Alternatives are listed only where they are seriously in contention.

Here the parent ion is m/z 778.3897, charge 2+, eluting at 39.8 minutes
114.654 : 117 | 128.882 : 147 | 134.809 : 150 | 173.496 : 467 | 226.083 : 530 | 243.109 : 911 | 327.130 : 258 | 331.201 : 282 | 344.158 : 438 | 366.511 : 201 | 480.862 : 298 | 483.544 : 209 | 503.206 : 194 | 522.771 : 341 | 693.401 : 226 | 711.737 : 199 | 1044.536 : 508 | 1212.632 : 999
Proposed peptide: NQTPAPSAAQTSAPSK (0.90)
Monoisotopic mass: 1554.7638 Da; Intensity explained: 66%; Bond coverage: 4 of 15; Protein: Disco-interacting protein 2 homolog B (DIP2B, Q9P265); Neutral mass: 1554.765 Da
Explained peaks: {"y3": 331.201, "y11": 1044.536, "y11++": 522.771, "y13": 1212.632, "b2": 243.109, "b3": 344.158, "b2-NH3": 226.083, "b3-NH3": 327.130}

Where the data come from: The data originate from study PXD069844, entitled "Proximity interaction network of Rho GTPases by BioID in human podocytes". Organism of origin: Homo sapiens. The sample was digested using trypsin. The spectra were recorded on Orbitrap Fusion.